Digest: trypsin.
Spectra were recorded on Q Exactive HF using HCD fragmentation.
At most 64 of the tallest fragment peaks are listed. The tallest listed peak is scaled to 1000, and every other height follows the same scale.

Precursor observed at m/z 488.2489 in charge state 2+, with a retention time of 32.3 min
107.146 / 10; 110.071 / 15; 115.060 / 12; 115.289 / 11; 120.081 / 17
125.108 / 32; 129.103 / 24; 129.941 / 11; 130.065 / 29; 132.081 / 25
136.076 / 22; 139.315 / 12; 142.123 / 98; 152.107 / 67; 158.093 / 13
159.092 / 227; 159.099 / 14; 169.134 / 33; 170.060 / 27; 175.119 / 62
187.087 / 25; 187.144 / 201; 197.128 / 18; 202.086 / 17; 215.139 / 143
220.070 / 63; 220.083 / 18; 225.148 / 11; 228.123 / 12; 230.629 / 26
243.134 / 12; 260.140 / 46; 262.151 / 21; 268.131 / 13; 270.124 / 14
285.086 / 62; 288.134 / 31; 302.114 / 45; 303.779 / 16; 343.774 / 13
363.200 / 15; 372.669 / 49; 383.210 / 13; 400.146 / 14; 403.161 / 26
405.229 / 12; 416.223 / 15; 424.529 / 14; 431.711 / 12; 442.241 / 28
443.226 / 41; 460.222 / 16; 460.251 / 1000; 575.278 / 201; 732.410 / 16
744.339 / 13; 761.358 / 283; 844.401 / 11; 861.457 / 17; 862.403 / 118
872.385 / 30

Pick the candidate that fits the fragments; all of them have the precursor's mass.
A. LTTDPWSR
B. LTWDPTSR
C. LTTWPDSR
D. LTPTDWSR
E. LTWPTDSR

LTWDPTSR, option B. Matched b and y ions by option: 6 for A, 10 for B, 6 for C, 6 for D and 7 for E.

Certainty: 0.99
Assigned peaks: 175.119 y1, 262.151 y2, 363.200 y3, 460.251 y4, 230.629 y4++, 575.278 y5, 761.358 y6, 862.403 y7, 431.711 y7++, 215.139 b2, 158.093 y1-NH3, 442.241 y4-H2O, 443.226 y4-NH3, 744.339 y6-NH3, 372.669 y6-NH3++, 844.401 y7-H2O, 197.128 b2-H2O, 383.210 b3-H2O, 187.144 a2, 260.140 internal-TW-CO, 270.124 internal-TW-H2O, 288.134 internal-TW, 302.114 internal-WD, 403.161 internal-TWD, 159.092 Imm-W